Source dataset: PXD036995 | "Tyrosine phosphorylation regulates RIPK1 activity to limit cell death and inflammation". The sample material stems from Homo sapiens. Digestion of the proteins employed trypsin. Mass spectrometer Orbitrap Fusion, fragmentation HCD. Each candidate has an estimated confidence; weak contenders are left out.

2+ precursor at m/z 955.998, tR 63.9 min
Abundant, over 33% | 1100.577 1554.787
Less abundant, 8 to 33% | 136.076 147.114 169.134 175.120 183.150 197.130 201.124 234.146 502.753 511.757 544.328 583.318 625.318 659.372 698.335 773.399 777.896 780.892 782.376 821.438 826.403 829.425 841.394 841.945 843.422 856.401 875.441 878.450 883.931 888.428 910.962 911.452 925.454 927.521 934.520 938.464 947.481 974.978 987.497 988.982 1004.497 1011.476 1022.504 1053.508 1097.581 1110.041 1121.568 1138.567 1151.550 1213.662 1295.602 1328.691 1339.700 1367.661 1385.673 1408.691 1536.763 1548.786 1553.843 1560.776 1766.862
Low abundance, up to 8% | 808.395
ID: DLKPEN(+0.98)ILVDNDFHIK (prob. 99%)
Mods: deamidation on N6; Chemical formula: C86H135N21O28; Explained intensity: 42%; Bonds covered: 11 of 15; Species: Homo sapiens; Observed mass: 1909.981 Da; Order not shown by the fragments: D1-L2, P4-E5, N11-D12, F13-H14
Fragment assignments: y13 = 1554.787, y9 = 1100.577, y11 = 1328.691, y13++ = 777.896, y10 = 1213.662, y6 = 773.399, y7 = 888.428, y14++ = 841.945, b10-NH3 = 1121.568, y8 = 987.497, y4 = 544.328, b6 = 698.335, a2 = 201.124, b14++ = 826.403, y13-H2O = 1536.763, y1 = 147.114, precursor-NH3++ = 947.481, b5 = 583.318